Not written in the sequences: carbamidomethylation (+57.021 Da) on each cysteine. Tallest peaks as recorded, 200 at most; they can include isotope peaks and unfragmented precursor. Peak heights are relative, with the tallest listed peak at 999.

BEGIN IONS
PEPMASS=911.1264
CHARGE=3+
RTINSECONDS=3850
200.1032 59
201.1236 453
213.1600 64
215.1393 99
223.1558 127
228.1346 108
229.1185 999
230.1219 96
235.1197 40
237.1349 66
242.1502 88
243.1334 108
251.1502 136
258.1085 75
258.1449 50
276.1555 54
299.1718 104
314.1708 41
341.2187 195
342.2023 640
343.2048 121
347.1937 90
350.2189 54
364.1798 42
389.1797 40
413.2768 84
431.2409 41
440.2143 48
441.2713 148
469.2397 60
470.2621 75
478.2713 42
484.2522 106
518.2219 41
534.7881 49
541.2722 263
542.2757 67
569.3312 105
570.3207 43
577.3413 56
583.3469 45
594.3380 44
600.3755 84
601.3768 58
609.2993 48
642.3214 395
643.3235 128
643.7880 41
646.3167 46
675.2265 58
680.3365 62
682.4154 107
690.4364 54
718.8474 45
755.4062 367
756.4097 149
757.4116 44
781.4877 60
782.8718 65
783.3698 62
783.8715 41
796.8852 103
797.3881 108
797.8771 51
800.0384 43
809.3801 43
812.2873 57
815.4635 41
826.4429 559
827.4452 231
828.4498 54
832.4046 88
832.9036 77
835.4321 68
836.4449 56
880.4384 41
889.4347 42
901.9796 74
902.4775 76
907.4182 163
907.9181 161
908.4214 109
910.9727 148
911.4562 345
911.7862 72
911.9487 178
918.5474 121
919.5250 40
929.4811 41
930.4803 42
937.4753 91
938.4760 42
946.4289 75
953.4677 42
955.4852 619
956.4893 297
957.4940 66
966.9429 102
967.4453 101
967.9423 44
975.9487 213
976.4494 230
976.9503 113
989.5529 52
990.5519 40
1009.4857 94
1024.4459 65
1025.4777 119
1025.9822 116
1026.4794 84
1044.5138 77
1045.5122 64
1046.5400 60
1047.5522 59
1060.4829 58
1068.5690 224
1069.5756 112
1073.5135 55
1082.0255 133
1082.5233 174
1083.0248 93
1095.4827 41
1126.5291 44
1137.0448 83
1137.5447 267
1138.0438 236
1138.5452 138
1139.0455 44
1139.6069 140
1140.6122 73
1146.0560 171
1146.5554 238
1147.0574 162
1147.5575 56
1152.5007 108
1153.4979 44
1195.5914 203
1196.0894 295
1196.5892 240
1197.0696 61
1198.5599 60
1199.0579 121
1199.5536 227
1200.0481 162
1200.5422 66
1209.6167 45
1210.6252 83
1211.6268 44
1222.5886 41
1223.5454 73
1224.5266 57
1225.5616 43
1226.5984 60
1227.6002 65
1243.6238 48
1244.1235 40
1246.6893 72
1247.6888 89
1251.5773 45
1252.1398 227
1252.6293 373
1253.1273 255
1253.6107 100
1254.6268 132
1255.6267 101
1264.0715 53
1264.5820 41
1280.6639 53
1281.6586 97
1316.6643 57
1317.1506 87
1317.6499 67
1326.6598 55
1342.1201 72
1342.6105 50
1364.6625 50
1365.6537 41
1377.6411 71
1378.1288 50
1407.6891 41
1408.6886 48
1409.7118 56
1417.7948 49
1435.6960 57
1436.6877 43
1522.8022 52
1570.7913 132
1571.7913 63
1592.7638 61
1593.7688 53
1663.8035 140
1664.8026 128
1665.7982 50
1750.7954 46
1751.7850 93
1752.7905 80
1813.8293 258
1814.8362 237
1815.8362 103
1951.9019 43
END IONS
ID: VELVQIVHPDESMDALEALTGHAEK
Reliability: high
Lower-ranked matches: none
Theoretical neutral mass: 2730.3534 Da
Precursor error: +1.4 ppm
Intensity explained: 69%
Bond coverage: 18 of 24
Order taken from the database: V1-E2, P9-M13, E24-K25
Peaks accounted for: b2 at 229.12; b3 at 342.20; y9 at 955.49; y8 at 826.44; a2 at 201.12; y6 at 642.32; y23^2+i at 1252.63; y7 at 755.41; y9+i at 956.49; y22^2+i at 1196.09; y21-17^2 at 1137.54; y5 at 541.27; y17 at 1813.83; y23^2+2i at 1253.13; y22^2+2i at 1196.59; y21^2+i at 1146.56; y17+i at 1814.84; y21-17^2+i at 1138.04; y8+i at 827.45; y18^2+i at 976.45; y23^2 at 1252.14; y10 at 1068.57; y18^2 at 975.95; y22^2 at 1195.59; LVQ internal at 341.22; y20^2+i at 1082.52; y21^2 at 1146.06; y17^2 at 907.42; y21^2+2i at 1147.06; y17^2+i at 907.92; y7+i at 756.41; b4 at 441.27; y11 at 1139.61; b15 at 1663.80; y21-17^2+2i at 1138.55; y20^2 at 1082.03; y12 at 1254.63; y6+i at 643.32; b15+i at 1664.80; b8 at 918.55; b3+i at 343.20; y19^2 at 1025.48; y19^2+i at 1025.98; y18^2+2i at 976.95; y10+i at 1069.58; y17^2+2i at 908.42; VQ internal at 228.13; EL internal at 243.13; y22^3 at 797.39; b6 at 682.42; y4 at 484.25; b5 at 569.33; y17+2i at 1815.84; b14^2 at 796.89; y18-18^2 at 966.94; y12+i at 1255.63; y18-18^2+i at 967.45; y23^2+3i at 1253.61; LT internal at 215.14; b2+i at 230.12; y20^2+2i at 1083.02; y9-18 at 937.48; y3 at 347.19; QI internal at 242.15; b15^2 at 832.40; a4 at 413.28; y19^2+2i at 1026.48; y21-18^2 at 1137.04; b15^2+i at 832.90; ELVQ internal at 470.26; y11+i at 1140.61; y5+i at 542.28; VH internal at 237.13; y9+2i at 957.49; LV internal at 213.16; b14 at 1592.76; b7 at 781.49; y9-18^2 at 469.24; PDESMD internal at 675.23; y21^2+3i at 1147.56; y20-17^2 at 1073.51; IVH internal at 350.22; y8+2i at 828.45; y2 at 276.16; b14+i at 1593.77; b15+2i at 1665.80; y2-18 at 258.14; y10^2 at 534.79; y23-17^2 at 1243.62; y18-18^2+2i at 967.94; y7+2i at 757.41; y21-17^2+3i at 1139.05; y9-18+i at 938.48; QIVH internal at 478.27; b17^2 at 953.47; ALE internal at 314.17; b16-17^2 at 880.44; HP internal at 235.12; y23-17^2+i at 1244.12

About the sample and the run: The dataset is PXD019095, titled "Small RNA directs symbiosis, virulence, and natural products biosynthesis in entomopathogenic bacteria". Sample: Photorhabdus laumondii. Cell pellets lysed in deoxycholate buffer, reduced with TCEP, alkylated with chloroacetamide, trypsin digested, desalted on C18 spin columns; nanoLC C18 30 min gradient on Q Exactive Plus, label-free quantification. Proteolysis: trypsin.